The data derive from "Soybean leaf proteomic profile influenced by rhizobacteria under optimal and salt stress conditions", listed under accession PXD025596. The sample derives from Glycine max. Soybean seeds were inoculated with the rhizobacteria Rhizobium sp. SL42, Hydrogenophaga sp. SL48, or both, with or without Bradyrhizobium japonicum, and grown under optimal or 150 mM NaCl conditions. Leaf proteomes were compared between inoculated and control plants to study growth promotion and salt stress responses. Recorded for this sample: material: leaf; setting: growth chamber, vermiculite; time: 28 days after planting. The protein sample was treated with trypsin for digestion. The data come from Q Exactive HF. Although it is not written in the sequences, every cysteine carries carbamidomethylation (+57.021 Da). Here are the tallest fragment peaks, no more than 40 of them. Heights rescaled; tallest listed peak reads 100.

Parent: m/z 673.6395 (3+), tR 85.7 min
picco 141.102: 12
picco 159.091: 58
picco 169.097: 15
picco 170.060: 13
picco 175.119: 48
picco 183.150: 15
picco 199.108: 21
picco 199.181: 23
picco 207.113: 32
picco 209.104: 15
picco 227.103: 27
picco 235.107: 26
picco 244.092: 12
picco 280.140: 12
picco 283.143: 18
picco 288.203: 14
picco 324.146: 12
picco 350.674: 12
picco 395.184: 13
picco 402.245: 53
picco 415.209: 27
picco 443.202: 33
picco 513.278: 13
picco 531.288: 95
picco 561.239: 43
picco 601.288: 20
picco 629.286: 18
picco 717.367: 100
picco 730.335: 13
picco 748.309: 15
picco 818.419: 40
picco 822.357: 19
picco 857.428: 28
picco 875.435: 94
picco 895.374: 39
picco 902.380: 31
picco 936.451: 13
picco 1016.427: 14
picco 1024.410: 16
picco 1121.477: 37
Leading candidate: YAAHWTGDNQGTWENLR, probability 99%
Elemental formula: C89H123N27O28
Monoisotopic mass: 2017.9031 Da
Error: -3.2 ppm
Explained intensity: 72%
Backbone bonds with an ion: 13 of 16
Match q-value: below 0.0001
Precursor neutral mass: 2017.897 Da
Peak assignments:
m/z 159.091: W immonium
m/z 175.119: y1
m/z 207.113: a2
m/z 209.104: AH internal
m/z 235.107: b2
m/z 244.092: EN internal
m/z 280.140: AAH internal
m/z 288.203: y2
m/z 324.146: HW internal
m/z 350.674: y5-NH3++
m/z 395.184: AHW internal
m/z 402.245: y3
m/z 415.209: a4
m/z 443.202: b4
m/z 513.278: y4-H2O
m/z 531.288: y4
m/z 601.288: a5
m/z 629.286: b5
m/z 717.367: y5
m/z 730.335: b6
m/z 818.419: y6
m/z 857.428: y7-H2O
m/z 875.435: y7
m/z 902.380: b8
m/z 1016.427: b9